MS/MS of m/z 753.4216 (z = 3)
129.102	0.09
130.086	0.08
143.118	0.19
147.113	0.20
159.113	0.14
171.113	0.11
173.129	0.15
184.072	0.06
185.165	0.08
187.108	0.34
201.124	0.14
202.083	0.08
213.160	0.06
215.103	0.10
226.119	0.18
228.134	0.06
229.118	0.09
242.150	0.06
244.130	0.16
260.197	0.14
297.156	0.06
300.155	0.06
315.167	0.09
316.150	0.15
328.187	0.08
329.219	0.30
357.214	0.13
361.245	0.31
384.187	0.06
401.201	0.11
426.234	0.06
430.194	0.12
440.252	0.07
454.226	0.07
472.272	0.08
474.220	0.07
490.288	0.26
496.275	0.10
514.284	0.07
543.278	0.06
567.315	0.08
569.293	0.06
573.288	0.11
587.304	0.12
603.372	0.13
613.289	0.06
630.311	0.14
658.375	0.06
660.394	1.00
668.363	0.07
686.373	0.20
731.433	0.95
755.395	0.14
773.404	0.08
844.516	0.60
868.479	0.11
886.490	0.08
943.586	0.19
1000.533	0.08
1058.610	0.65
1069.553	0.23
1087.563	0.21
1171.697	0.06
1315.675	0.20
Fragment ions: 129.10 is y1-H2O | 130.09 is y1-NH3 | 143.12 is int(GI-CO) | 147.11 is y1 | 159.11 is a2 | 171.11 is int(GI) | 173.13 is int(LS-CO) | 184.07 is int(NS-H2O) | 185.17 is int(VL-CO) | 187.11 is b2 | 201.12 is int(LS) | 202.08 is int(NS) | 213.16 is int(VL) | 215.10 is int(DV) | 226.12 is b3-H2O | 228.13 is int(LN) | 229.12 is int(DL) | 242.15 is int(LAG) | 244.13 is b3 | 260.20 is y2 | 297.16 is int(SLN-H2O) | 300.16 is int(GIE) | 315.17 is int(SLN) | 316.15 is int(DLS) | 328.19 is int(IDV) | 329.22 is a4 | 357.21 is b4 | 361.25 is y3 | 401.20 is int(GIET) | 430.19 is int(NSID) | 440.25 is b5-H2O | 472.27 is y4-H2O | 490.29 is y4 | 573.29 is b6 | 603.37 is y5 | 658.38 is a7 | 660.39 is y6 | 668.36 is b7-H2O | 686.37 is b7 | 731.43 is y7 | 755.40 is b8-H2O | 773.40 is b8 | 844.52 is y8 | 868.48 is b9-H2O | 886.49 is b9 | 943.59 is y9 | 1000.53 is b10 | 1058.61 is y10 | 1069.55 is b11-H2O | 1087.56 is b11 | 1171.70 is y11 | 1315.68 is b13
Interpretation: VSGITDLSLNSIDVLAGIETLK
Confidence: confident, 99%
Elemental formula: C99H172N24O35; Theoretical neutral mass: 2257.2417 Da; Explained intensity: 91%; Bonds covered: 19 of 21; Source protein: Adenylosuccinate synthetase (purA, P29726); Position in protein: 320-341; Organism: Bacillus subtilis; Measured neutral mass: 2257.243 Da; Stretches of unproven order: V1-S2, T5-D6

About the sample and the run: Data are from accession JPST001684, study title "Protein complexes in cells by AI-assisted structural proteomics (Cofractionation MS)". Source species: Bacillus subtilis subsp. subtilis str. 168. Conditions of this sample: strain: 168. The digestion used trypsin. Spectrometer: Q Exactive.